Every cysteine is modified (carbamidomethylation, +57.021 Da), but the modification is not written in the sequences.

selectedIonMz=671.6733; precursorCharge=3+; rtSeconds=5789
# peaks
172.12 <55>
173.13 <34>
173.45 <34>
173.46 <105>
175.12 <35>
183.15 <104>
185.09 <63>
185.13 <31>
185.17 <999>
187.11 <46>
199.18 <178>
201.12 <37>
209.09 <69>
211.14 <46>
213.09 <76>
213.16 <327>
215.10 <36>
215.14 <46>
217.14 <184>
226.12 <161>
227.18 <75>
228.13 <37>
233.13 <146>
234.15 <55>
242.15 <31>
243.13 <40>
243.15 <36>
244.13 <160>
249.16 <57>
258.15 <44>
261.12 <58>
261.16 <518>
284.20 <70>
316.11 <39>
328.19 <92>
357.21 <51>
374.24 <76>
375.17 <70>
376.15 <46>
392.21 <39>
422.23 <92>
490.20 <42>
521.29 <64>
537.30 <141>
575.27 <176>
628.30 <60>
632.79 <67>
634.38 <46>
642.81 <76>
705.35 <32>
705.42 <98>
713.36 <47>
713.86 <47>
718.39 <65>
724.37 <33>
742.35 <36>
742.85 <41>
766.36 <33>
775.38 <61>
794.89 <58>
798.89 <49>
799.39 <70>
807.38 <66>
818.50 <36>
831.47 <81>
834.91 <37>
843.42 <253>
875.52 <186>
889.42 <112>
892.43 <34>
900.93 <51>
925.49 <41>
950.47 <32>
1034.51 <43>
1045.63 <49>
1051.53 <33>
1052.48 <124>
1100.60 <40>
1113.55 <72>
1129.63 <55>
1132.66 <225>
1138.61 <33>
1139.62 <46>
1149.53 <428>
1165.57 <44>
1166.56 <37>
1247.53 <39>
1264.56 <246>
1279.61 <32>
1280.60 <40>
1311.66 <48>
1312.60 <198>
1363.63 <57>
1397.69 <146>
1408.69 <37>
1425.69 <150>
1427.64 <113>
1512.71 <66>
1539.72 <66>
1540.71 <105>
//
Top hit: IVDPYNFERLNDYINK [0.99]
PTMs: none
Formula: C92H137N23O28
Monoisotopic mass: 2012.0003 Da
Intensity explained: 35%
Protein: Phosphate acetyltransferase (pta, D5RD20)
Protein positions: 68-83
Species: Fusobacterium nucleatum
Precursor neutral mass: 2011.998 Da
Interpreted peaks: 185.17 [a2+], 213.16 [b2+], 243.15 [y2-H2O+], 244.13 [y2-NH3+], 261.16 [y2+], 328.19 [b3+], 357.21 [y3-NH3+], 374.24 [y3+], 375.17 [internal-PYN], 376.15 [internal-DPY], 490.20 [internal-DPYN], 537.30 [y4+], 713.36 [y11++], 713.86 [y11++ M+1], 794.89 [y12++], 807.38 [internal-PYNFER], 834.91 [y13-NH3++], 843.42 [y13++], 892.43 [y14-NH3++], 900.93 [y14++], 950.47 [y15++], 1311.66 [y10+], 1408.69 [y11-NH3+]

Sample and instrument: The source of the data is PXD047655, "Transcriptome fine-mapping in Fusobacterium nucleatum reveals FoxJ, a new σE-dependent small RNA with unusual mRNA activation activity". Source species: Fusobacterium nucleatum subsp. nucleatum ATCC 23726. Sample details: strain: ATCC 23726; material: cells; genome: NZ_CP028109.1. The protease used was trypsin. For these measurements the instrument was Orbitrap Fusion and fragmentation was done by HCD.